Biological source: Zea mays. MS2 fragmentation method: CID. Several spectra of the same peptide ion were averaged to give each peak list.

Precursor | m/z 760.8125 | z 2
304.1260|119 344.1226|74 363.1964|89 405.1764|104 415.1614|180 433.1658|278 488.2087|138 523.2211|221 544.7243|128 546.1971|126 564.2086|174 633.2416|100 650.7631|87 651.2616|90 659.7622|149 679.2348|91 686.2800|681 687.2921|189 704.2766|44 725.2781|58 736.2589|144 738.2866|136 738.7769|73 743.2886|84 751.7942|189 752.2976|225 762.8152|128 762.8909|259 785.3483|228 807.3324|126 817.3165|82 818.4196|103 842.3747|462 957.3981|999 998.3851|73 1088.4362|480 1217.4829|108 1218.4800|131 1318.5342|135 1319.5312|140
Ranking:
1) AMTEMN(deam)GVYC(cam)STR (confidence 99%)
Chemical formula: C60H97N17O23S3
Monoisotopic mass: 1519.6105 Da
Bonds covered: 10 of 12
Order not fixed by the main ion series: S11-R13
Matched peaks:
| m/z | ion |
|---|---|
| 363.1964 | y3 |
| 523.2211 | y4 |
| 686.2800 | y5 |
| 785.3483 | y6 |
| 842.3747 | y7 |
| 957.3981 | y8 |
| 1088.4362 | y9 |
| 544.7243 | y9++ |
| 1217.4829 | y10 |
| 1318.5342 | y11 |
| 659.7622 | y11++ |
| 725.2781 | y12++ |
| 304.1260 | b3 |
| 433.1658 | b4 |
| 564.2086 | b5 |
| 679.2348 | b6 |
| 736.2589 | b7 |
| 998.3851 | b9 |
| 650.7631 | y11-H2O++ |
| 651.2616 | y11-NH3++ |
| 415.1614 | b4-H2O |
| 546.1971 | b5-H2O |
| 817.3165 | b8-H2O |
| 405.1764 | a4 |
| 751.7942 | prec-H2O++ |
| 752.2976 | prec-NH3++ |
| 687.2921 | y5 13C |
| 1218.4800 | y10 13C |
| 1319.5312 | y11 13C |